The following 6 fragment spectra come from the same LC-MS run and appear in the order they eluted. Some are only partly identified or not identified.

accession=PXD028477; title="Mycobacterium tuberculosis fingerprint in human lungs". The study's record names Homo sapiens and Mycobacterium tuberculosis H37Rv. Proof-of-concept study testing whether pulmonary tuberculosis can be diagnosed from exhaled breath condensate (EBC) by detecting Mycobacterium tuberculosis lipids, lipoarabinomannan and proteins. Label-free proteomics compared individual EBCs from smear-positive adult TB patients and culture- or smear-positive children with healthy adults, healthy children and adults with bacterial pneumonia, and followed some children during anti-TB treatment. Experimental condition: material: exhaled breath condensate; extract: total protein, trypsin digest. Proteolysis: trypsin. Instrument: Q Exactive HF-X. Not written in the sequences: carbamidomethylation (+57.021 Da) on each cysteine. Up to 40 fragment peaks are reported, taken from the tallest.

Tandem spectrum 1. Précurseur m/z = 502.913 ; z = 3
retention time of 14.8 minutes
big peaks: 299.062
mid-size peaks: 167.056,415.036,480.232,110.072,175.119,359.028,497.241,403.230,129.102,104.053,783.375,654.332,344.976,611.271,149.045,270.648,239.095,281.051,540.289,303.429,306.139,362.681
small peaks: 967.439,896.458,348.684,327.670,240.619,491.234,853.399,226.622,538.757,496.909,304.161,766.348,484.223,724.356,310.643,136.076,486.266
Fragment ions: 104.053 = imm M | 110.072 = imm H | 175.119 = y1 | 240.619 = b4^2 | 270.648 = y4^2 | 304.161 = y2 | 306.139 = b5^2 | 327.670 = y5^2 | 362.681 = b6^2 | 403.230 = y3 | 480.232 = b4 | 484.223 = b8^2 | 496.909 = precursor-H2O^3 | 497.241 = precursor-NH3^3 | 540.289 = y4 | 611.271 = b5 | 654.332 = y5 | 724.356 = b6 | 766.348 = y6-NH3 | 783.375 = y6 | 853.399 = b7 | 896.458 = y7 | 967.439 = b8
Best match: ERGHMLENHVER (99%)
Mods: none | Bonds covered: 8 of 11 | Protein: Inter-alpha-trypsin inhibitor heavy chain H1 (ITIH1, P19827) | Species: Homo sapiens

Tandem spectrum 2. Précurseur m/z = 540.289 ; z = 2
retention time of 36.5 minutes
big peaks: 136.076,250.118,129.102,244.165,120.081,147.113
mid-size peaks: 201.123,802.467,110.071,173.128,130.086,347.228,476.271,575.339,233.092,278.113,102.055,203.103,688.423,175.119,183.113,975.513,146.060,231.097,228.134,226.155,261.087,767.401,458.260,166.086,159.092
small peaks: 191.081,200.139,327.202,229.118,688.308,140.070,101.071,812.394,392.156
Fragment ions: 102.055 = imm E | 129.102 = y1-H2O | 130.086 = y1-NH3 | 136.076 = imm Y | 147.113 = y1 | 173.128 = internal SL-CO | 183.113 = internal SL-H2O | 200.139 = internal NL-CO | 201.123 = internal SL | 228.134 = internal NL | 229.118 = internal VE | 250.118 = a2 | 261.087 = b2-NH3 | 278.113 = b2 | 327.202 = internal NLV | 347.228 = y3 | 392.156 = b3 | 458.260 = y4-H2O | 476.271 = y4 | 575.339 = y5 | 688.423 = y6 | 802.467 = y7
Best match: NYNLVESLK (99%)
Mods: none | Bonds covered: 6 of 8 | Protein: Heparin cofactor 2 (SERPIND1, P05546) | Species: Homo sapiens

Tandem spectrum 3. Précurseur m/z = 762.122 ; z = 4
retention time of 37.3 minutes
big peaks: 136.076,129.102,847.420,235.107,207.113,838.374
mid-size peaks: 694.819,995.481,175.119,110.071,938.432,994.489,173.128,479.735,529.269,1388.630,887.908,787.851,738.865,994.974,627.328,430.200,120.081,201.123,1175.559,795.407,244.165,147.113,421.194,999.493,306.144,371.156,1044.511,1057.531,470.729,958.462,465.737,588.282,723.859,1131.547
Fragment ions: 110.071 = imm H | 120.081 = imm F | 136.076 = imm Y | 173.128 = internal TV-CO | 175.119 = y1 | 201.123 = internal TV | 421.194 = b7-H2O^2 | 430.200 = b7^2 | 470.729 = b8-H2O^2 | 479.735 = b8^2 | 529.269 = b9^2 | 627.328 = b11-H2O^2 | 694.819 = y10^2 | 787.851 = y12^2 | 838.374 = y13^2 | 847.420 = y6 | 887.908 = y14^2 | 938.432 = y15^2 | 958.462 = b8 | 994.489 = y7 | 994.974 = y16^2 | 995.481 = y16^2+i | 1044.511 = y17^2 | 1057.531 = b9 | 1131.547 = y8 | 1388.630 = y10
Best match: YKAEEHTVVLTVTGEPCHFPFQYHR (98%)
Mods: only the fixed ones | Bonds covered: 12 of 24 | Protein: Coagulation factor XII (F12, P00748) | Species: Homo sapiens

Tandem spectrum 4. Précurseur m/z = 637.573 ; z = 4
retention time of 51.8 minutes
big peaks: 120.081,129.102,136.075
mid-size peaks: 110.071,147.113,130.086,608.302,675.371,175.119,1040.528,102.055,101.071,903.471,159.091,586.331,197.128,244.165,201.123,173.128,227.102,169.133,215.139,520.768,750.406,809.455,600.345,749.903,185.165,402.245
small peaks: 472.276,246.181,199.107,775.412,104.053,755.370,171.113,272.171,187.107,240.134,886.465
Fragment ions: 101.071 = imm Q | 102.055 = imm E | 104.053 = imm M | 110.071 = imm H | 120.081 = imm F | 175.119 = y1 | 240.134 = b2 | 402.245 = y4 | 520.768 = y9^2 | 608.302 = b6 | 675.371 = y12^2 | 755.370 = b7 | 775.412 = y7 | 903.471 = y8 | 1040.528 = y9
Best match: [Gln->pyro-Glu]-QKPDGVFQEDAPVIHQEMIGGLR (90%)
Mods: cyclisation to pyroglutamate on the N-terminus | Bonds covered: 9 of 22 | Protein: Complement C3 (C3, P01024) | Species: Homo sapiens

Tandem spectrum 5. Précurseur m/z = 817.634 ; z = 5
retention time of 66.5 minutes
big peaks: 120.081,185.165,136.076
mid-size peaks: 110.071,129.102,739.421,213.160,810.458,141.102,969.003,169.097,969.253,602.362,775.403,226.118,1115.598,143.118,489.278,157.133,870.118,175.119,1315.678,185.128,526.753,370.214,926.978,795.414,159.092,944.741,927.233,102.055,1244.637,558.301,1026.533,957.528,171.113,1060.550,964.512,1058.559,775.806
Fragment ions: 102.055 = imm E | 110.071 = imm H | 120.081 = imm F | 141.102 = internal PA-CO | 143.118 = internal GL-CO | 169.097 = internal PA | 171.113 = internal GL | 175.119 = y1 | 185.165 = a2 | 213.160 = b2 | 226.118 = internal PAG | 370.214 = y6^2 | 489.278 = y4 | 558.301 = y10^2 | 602.362 = y5 | 739.421 = y6 | 810.458 = y7 | 870.118 = y24^3 | 957.528 = y8 | 1026.533 = y28^3 | 1115.598 = y10 | 1244.637 = y11 | 1315.678 = y12
Best match: VLPAGLFAHTPCLVGLSLTHNQLETVAEGTFAHLSNLR (90%)
Mods: only the fixed ones | Bonds covered: 12 of 37 | Protein: Carboxypeptidase N subunit 2 (CPN2, P22792) | Species: Homo sapiens

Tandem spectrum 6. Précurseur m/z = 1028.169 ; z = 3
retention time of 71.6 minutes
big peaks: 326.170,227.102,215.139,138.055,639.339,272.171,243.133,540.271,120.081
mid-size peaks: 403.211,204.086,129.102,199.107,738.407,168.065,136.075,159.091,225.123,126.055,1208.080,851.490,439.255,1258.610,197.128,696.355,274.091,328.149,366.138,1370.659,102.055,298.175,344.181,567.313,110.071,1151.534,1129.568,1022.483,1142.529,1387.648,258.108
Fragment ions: 102.055 = a1 | 110.071 = imm H | 159.091 = imm W | 199.107 = internal TP | 215.139 = a2 | 225.123 = b2-H2O | 227.102 = internal PE | 243.133 = b2 | 258.108 = internal QE | 272.171 = y2 | 326.170 = b3-H2O | 328.149 = internal TPE | 344.181 = b3 | 403.211 = y3 | 439.255 = internal PEVL | 540.271 = y4 | 567.313 = internal PEVLQ | 639.339 = y5 | 696.355 = internal PEVLQE | 738.407 = y6 | 851.490 = y7 | 1022.483 = y16^2 | 1129.568 = y9 | 1142.529 = y18-NH3^2 | 1258.610 = y10 | 1387.648 = y11
Best match: ELTPEVLQEWLDELEEMM[Oxidation]LVVHMPR (60%) or ELTPEVLQEWLDELEEM[Oxidation]MLVVHMPR (35%)
Localization is not certain.
Protein: Antithrombin-III (SERPINC1, P01008) | Species: Homo sapiens